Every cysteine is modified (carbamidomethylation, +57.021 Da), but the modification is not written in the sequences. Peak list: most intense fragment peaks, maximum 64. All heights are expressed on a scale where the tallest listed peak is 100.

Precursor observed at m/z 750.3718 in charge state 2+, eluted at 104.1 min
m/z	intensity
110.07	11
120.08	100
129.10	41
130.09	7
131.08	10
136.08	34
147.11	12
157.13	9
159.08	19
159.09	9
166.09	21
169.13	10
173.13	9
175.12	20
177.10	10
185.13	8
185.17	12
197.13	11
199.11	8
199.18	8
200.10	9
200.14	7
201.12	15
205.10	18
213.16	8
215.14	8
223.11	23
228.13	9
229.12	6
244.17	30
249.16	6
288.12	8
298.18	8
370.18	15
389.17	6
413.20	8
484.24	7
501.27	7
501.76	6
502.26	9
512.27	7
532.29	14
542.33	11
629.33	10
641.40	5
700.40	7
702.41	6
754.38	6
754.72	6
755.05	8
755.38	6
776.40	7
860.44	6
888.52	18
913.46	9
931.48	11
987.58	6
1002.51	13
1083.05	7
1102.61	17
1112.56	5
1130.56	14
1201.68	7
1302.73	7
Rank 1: SAETLKETAAQFGF (prob. 0.99)
Modified residues: none
Precursor error: -0.9 ppm
Share of listed intensity explained: 38%
Bond coverage: 10 of 13
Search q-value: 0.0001
Precursor neutral mass: 1498.729 Da
Explained peaks:
110.07	11	n/a
120.08	100	Imm-F
129.10	41	n/a
130.09	7	n/a
131.08	10	a2
136.08	34	n/a
147.11	12	n/a
157.13	9	n/a
159.08	19	b2
159.09	9	n/a
166.09	21	y1
169.13	10	n/a
173.13	9	n/a
175.12	20	n/a
177.10	10	n/a
185.13	8	n/a
185.17	12	n/a
197.13	11	n/a
199.11	8	n/a
199.18	8	n/a
200.10	9	n/a
200.14	7	n/a
201.12	15	n/a
205.10	18	y2-H2O
213.16	8	n/a
215.14	8	n/a
223.11	23	y2
228.13	9	n/a
229.12	6	n/a
244.17	30	n/a
249.16	6	n/a
288.12	8	b3
298.18	8	n/a
370.18	15	y3
389.17	6	b4
413.20	8	n/a
484.24	7	b5-H2O
501.27	7	n/a
501.76	6	b10++
502.26	9	b5
512.27	7	n/a
532.29	14	n/a
542.33	11	n/a
629.33	10	n/a
641.40	5	n/a
700.40	7	n/a
702.41	6	n/a
754.38	6	n/a
754.72	6	n/a
755.05	8	n/a
755.38	6	n/a
776.40	7	n/a
860.44	6	b8
888.52	18	n/a
913.46	9	b9-H2O
931.48	11	b9
987.58	6	n/a
1002.51	13	b10
1083.05	7	n/a
1102.61	17	n/a
1112.56	5	b11-H2O
1130.56	14	b11
1201.68	7	n/a
1302.73	7	n/a

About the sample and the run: Enzyme: trypsin.